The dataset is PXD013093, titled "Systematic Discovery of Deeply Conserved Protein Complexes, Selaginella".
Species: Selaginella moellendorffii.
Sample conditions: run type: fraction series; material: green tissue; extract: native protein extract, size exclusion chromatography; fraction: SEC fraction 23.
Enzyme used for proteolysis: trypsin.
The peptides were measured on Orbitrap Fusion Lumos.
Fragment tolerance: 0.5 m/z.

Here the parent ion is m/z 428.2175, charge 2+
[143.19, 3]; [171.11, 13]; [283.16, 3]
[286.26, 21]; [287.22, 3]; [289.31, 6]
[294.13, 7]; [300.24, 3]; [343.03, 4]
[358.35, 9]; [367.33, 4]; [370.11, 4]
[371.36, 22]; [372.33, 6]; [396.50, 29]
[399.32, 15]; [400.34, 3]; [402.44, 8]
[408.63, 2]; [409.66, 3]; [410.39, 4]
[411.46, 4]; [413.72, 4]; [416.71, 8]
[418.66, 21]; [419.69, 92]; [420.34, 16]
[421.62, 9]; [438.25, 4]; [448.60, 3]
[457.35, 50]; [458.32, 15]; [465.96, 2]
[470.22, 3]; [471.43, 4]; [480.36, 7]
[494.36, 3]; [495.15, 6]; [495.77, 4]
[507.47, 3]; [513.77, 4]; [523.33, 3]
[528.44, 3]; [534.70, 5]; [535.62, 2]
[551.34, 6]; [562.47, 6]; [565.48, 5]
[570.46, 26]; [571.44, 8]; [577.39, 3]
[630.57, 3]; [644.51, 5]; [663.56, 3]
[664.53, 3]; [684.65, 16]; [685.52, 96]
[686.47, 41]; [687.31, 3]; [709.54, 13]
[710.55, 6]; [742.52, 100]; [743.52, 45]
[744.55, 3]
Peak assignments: a2 at 143.19 | b2 at 171.11 | b3 at 286.26 | y2 at 294.13 | a4 at 371.36 | b4 at 399.32 | b4 isotope at 400.34 | precursor-H2O²⁺ at 419.69 | y3 at 457.35 | y3 isotope at 458.32 | b5 at 562.47 | y4 at 570.46 | y4 isotope at 571.44 | y5 at 685.52 | y5 isotope at 686.47 | b6 at 709.54 | b6 isotope at 710.55 | y6 at 742.52 | y6 isotope at 743.52
Peptide candidates: {"LGDIYM[Oxidation]K": "almost certain"}
Precursor mass error: -0.4 ppm | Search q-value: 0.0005 | Observed mass: 854.420 Da | Stretches of unproven order: none